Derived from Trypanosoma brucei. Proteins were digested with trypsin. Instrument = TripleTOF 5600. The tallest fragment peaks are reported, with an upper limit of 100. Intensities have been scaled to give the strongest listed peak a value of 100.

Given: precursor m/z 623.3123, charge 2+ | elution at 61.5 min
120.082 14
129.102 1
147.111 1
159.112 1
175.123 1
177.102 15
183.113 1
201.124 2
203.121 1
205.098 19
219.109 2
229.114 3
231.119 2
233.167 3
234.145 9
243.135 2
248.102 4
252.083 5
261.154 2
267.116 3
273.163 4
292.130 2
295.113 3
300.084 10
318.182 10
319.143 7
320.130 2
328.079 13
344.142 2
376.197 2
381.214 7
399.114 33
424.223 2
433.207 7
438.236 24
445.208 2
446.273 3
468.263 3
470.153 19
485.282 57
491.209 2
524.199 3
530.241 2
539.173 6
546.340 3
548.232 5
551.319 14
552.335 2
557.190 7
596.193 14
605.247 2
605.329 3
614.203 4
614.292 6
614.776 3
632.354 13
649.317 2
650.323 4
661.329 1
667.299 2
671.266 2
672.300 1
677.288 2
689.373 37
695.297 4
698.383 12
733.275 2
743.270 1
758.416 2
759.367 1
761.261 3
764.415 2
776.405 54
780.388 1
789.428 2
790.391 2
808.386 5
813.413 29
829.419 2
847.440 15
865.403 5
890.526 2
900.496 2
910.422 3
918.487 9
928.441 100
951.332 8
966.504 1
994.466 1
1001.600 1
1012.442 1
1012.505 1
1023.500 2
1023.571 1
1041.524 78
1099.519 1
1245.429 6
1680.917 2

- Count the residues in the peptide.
  Its length is 11 residues.

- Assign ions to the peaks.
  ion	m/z
y1	147.11
y2	234.15
y3	381.21
y4	438.24
y5	551.32
y6	698.38
y7	813.41
y8	928.44
y9	1041.52
b2	205.10
b3	318.18
b4	433.21
b5	548.23
b6	695.30
b7	808.39
b8	865.40
b10	1099.52
y1-H2O	129.10
y8-H2O	910.42
y9-H2O	1023.50
b6-H2O	677.29
b7-H2O	790.39
b9-H2O	994.47
a2	177.10
a6	667.30
a7	780.39
p-H2O 2+	614.29
int(LD-CO)	201.12
int(LD)	229.11
int(GFS)	292.13
int(LDD)	344.14
int(FLDD)	491.21
imm F	120.08

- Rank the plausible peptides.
  GFLDDFLGFSK
Certainty: 99%